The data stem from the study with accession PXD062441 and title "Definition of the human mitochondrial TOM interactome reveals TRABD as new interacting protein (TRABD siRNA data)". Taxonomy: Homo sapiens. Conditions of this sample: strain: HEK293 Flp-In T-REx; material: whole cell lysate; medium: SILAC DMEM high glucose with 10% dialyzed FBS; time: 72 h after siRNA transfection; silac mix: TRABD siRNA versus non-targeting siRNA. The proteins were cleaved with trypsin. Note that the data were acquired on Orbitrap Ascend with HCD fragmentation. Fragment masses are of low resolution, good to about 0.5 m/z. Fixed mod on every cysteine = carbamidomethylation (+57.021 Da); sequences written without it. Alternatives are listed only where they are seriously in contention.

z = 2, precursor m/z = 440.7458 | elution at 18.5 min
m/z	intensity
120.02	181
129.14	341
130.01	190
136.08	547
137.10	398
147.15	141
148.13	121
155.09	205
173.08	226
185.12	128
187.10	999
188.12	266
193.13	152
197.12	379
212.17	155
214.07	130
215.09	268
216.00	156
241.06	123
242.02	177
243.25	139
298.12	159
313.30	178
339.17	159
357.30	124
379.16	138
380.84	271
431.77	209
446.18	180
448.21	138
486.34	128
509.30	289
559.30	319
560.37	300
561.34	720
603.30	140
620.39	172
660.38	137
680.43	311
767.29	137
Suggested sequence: EIEPVASK(+8)
Confidence in the match: likely
Neutral mass: 879.477 Da
Ions assigned:
y_5: 509.30
a_2: 215.09
precursor-H2O++: 431.77
y_1: 155.09
y_3: 313.30
y_2: 242.02
y_6-H2O: 620.39